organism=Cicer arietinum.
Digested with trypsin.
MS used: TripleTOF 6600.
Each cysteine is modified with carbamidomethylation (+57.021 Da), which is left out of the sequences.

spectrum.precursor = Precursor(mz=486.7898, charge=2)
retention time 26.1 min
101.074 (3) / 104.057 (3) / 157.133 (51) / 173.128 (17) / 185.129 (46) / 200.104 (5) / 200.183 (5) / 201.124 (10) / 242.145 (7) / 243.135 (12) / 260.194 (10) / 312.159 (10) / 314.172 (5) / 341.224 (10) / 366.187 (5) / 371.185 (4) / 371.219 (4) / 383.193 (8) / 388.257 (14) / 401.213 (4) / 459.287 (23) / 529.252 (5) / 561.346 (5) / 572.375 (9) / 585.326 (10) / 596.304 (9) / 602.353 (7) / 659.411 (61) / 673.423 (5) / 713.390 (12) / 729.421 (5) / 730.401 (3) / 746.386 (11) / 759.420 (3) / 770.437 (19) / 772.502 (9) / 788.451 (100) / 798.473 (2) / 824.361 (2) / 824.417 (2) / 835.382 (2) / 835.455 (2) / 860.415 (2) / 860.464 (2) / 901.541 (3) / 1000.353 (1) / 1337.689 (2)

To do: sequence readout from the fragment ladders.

The neutral mass calculated from the precursor m/z 486.7898 and charge 2+ is 971.565 Da.

y series read C-terminus first; origin at water plus a proton (19.018):
y2 260.194: +241.176 = possibly K + L/I
y3 388.257: +128.063 = Q
y4 459.287: +71.030 = A
y5 572.375: +113.088 = L/I
y6 659.411: +87.036 = S
y7 788.451: +129.040 = E
y8 901.541: +113.090 = L/I
Last y ion to MH+: 71.03 = A

The b series is read from the N-terminus and starts from a proton (1.007):
b2 185.129: +184.122 = possibly A + L/I
b3 314.172: +129.043 = E
b? 585.326: +271.154 = an open gap
b? 713.390: +128.064 = Q
What remains between the final b ion and the whole peptide (MH+, less water)? 241.17 = possibly K + L/I

Putting the steps together: ALESLAQ<241.176>. This is not a full sequence. Any L could be I.

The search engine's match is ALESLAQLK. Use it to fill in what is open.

241.176 Da is LK, whose residues add up to 241.179.
The peptide's calculated mass is 971.565 Da.

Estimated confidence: very strong
Explained peaks: a2 (157.133), SL-CO internal (173.128), b2 (185.129), AQ internal (200.104), SL internal (201.124), LE internal (243.135), y2 (260.194), b3 (314.172), b4-H2O (383.193), y3 (388.257), y4 (459.287), y5 (572.375), b6 (585.326), y6 (659.411), b7 (713.390), y7-H2O (770.437), y7 (788.451), y8 (901.541)